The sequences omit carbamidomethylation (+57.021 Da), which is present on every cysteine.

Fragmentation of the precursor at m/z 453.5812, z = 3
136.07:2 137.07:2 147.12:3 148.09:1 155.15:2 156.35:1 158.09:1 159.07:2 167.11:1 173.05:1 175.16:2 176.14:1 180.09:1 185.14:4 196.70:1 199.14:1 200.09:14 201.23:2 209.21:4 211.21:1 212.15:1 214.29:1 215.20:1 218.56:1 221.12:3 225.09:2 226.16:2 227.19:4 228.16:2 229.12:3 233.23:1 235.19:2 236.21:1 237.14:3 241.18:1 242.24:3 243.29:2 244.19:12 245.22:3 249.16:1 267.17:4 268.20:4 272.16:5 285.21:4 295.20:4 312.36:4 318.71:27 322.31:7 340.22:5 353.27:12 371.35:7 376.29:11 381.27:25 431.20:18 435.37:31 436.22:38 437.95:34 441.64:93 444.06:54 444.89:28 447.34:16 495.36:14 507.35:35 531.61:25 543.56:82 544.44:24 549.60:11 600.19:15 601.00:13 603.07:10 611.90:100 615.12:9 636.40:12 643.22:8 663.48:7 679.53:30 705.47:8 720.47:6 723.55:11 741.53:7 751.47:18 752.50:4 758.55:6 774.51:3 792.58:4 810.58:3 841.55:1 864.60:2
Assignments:
mz,ion
185.14,y1
322.31,y2
436.22,y3
549.60,y4
636.40,y5
318.71,y5++
751.47,y6
376.29,y6++
864.60,y7
611.90,y11++
495.36,b5
723.55,b7
810.58,b8
603.07,y11-H2O++
705.47,b7-H2O
353.27,b7-H2O++
752.50,y6 iso1
Peptide call: K(+8)GGPFIDSLNHR(+10) [99%]
Formula: C47[13C]12H93N13[15N]6O17
Mass error: -0.3 ppm
Bonds covered: 8 of 11
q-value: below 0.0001
Measured neutral mass: 1357.722 Da
Residues whose order the peaks leave open: G2-F5

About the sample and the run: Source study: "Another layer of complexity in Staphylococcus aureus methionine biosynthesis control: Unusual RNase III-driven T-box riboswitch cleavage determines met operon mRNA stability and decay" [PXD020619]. The sample originates from Staphylococcus aureus subsp. aureus str. Newman. The sample: strain: Newman; material: cells; medium: chemically defined medium without methionine; treatment: methionine addition after methionine deprivation; dose: 10 mM methionine. Cleaved with trypsin. Expect fragment mass errors of up to 0.5 m/z.